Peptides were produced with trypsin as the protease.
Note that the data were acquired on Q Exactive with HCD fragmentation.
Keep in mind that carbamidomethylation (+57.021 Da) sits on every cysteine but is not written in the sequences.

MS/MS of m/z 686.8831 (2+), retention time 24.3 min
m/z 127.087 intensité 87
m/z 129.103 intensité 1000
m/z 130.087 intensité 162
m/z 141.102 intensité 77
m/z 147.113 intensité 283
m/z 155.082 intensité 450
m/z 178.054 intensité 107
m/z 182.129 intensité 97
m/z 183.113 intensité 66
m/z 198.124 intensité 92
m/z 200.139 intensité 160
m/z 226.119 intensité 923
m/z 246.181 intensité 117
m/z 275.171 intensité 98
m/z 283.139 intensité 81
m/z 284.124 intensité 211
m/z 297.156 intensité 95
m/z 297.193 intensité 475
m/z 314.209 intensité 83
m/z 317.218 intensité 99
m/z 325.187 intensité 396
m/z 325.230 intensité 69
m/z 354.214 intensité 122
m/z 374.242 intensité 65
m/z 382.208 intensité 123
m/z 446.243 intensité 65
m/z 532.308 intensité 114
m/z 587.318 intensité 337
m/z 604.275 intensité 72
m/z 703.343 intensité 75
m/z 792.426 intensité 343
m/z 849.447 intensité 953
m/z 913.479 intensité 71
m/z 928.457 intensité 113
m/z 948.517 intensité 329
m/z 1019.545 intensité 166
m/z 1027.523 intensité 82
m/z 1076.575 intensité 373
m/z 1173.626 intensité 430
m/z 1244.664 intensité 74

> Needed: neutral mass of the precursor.
It comes to 1371.752 Da, via (m/z − 1.00728) × 2.

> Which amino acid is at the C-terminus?
Lysine, symbol K.

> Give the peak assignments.
y1	147.113
y2	246.181
y3	317.218
y5	532.308
y7	792.426
y8	849.447
y9	948.517
y10	1019.545
y11	1076.575
y12	1173.626
y12++	587.318
y13	1244.664
b2	200.139
b3	297.193
b4	354.214
y1-H2O	129.103
y1-NH3	130.087
b2-H2O	182.129
b2-NH3	183.113
PG-CO internal	127.087
PG internal	155.082
APG internal	226.119
APGA internal	297.156
PGAV internal	325.187
PGAVG internal	382.208

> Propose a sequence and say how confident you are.
  KAPGAVGPYSQAVK (99%)